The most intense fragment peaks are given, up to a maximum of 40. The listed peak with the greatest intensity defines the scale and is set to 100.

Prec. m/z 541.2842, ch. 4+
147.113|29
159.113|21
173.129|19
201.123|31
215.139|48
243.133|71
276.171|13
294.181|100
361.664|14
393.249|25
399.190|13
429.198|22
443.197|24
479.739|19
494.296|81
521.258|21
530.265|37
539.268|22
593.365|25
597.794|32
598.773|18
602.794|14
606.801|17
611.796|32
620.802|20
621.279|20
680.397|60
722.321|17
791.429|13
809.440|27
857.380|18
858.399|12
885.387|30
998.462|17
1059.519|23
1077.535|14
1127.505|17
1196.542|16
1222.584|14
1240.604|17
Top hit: ELIPHRDDTYLESVTVFK - 0.99
Chemical formula: C98H152N24O31
Theoretical neutral mass: 2161.1055 Da
Error: +1.0 ppm
Matched intensity: 70%
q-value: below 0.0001
Protein: Oligopeptidase B (B9G79_03490, A0A1Z3N5E9)
Species: Bdellovibrio bacteriovorus
Observed mass: 2161.108 Da
Order taken from the database: E1-L2, I3-T9
Peak labels: y2 (294.18) | y4 (494.30) | b2 (243.13) | y6 (680.40) | a2 (215.14) | b9-18^2 (530.27) | b10-18^2 (611.80) | int VT (201.12) | y1 (147.11) | y7 (809.44) | y3 (393.25) | y5 (593.37) | b9-18 (1059.52) | b9^2 (539.27) | b10^2 (620.80) | int VT-28 (173.13) | b8-18^2 (479.74) | int PHRDDT (722.32) | b10 (1240.60) | b9 (1077.54) | b10-18 (1222.58) | y2-18 (276.17) | y7-18 (791.43)

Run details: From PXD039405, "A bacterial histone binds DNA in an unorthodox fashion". Conditions of this sample: organism: Bdellovibrio bacteriovorus; material: cells; extract: whole cell extract; method: Q Exactive, HCD, 120 min gradient. Cleavage enzyme: trypsin. Fragmentation = HCD.